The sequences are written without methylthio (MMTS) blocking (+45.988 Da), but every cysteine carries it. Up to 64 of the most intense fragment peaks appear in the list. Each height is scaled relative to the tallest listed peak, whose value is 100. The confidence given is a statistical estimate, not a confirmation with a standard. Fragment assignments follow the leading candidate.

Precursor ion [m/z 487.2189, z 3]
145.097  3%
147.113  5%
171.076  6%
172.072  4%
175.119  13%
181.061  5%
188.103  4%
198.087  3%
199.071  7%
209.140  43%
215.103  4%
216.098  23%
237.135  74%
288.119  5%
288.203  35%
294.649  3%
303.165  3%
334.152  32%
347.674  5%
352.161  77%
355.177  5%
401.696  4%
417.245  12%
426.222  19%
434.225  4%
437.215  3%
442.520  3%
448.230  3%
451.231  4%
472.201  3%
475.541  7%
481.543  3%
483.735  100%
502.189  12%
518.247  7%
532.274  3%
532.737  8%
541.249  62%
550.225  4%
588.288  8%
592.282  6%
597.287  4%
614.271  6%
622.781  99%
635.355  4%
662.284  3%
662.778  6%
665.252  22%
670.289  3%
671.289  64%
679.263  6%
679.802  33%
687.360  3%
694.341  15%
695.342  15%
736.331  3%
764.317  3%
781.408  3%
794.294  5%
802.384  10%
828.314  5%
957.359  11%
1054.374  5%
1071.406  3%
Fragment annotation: y1 at 175.119; y2 at 288.203; y3 at 417.245; y4 at 532.274; y5 at 695.342; y6^2 at 426.222; y7^2 at 483.735; y8^2 at 541.249; y9^2 at 622.781; y10^2 at 679.802; b2 at 216.098; y8-NH3^2 at 532.737; y9-NH3^2 at 614.271; y10-NH3^2 at 671.289; b2-H2O at 198.087; b2-NH3 at 199.071; a2 at 188.103; precursor-NH3^3 at 481.543; internal YN[+0.9840]DR at 550.225
Best hit: TNYN[+0.9840]DRYDEIR
Conf.: high
Next best: -
Elemental formula: C61H90N18O24; Monoisotopic mass: 1458.6375 Da; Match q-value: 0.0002; Species: Mus musculus; Order taken from the database: none

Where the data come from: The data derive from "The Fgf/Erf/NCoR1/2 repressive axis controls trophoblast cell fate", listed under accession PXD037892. Species of origin: Mus musculus. Sample details: strain: TSGFP trophoblast stem cell line; material: trophoblast stem cells; genotype: Tbl1x-3xFlag overexpression; treatment: PD0325901; dose: 3 µM; extract: anti-FLAG co-immunoprecipitation of nuclear extract, on-bead digest; method: Orbitrap Fusion Lumos. The peptides come from proteins digested with trypsin. Fragmentation method: HCD.